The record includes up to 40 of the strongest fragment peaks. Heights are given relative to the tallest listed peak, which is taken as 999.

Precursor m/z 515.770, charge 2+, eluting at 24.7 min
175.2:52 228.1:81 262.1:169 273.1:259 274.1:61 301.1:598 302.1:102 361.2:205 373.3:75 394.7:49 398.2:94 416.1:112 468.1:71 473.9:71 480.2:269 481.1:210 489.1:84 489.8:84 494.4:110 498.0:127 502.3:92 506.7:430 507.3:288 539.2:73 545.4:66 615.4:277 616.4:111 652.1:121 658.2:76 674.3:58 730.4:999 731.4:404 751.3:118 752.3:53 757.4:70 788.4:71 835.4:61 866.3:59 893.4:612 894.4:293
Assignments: y1 +R = 175.2; y2 +V = 274.1; y3 +V = 373.3; y4 +E = 502.3; y5 +L = 615.4; y6 +D = 730.4; y7 +Y = 893.4; b2 +HY = 301.1; b3 +D = 416.1; b5 +LE = 658.2; b6 +V = 757.4; b3-H2O = 398.2; a2 = 273.1; p-H2O++ = 506.7; y5 iso1 = 616.4; y6 iso1 = 731.4; y7 iso1 = 894.4
Top hit: HYDLEVVR, probability 99%
Formula: C46H71N13O14
Monoisotopic mass: 1029.5243 Da
Bonds covered: 7 of 7
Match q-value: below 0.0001
Source protein: Cysteine--tRNA ligase (cysS, A0AAC9QVI0)
Species: Eubacterium limosum
Neutral mass: 1029.525 Da

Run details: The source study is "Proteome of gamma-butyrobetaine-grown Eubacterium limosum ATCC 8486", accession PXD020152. Sample organism: Eubacterium limosum. Conditions of this sample: strain: ATCC 8486; genome: CP019962.1; material: cells; treatment: gamma-butyrobetaine as growth substrate; dose: 50 mM; medium: defined anaerobic low salt medium. Protease used: trypsin. MS used: Orbitrap Fusion. MS2 resolution: low (0.5 m/z tolerance).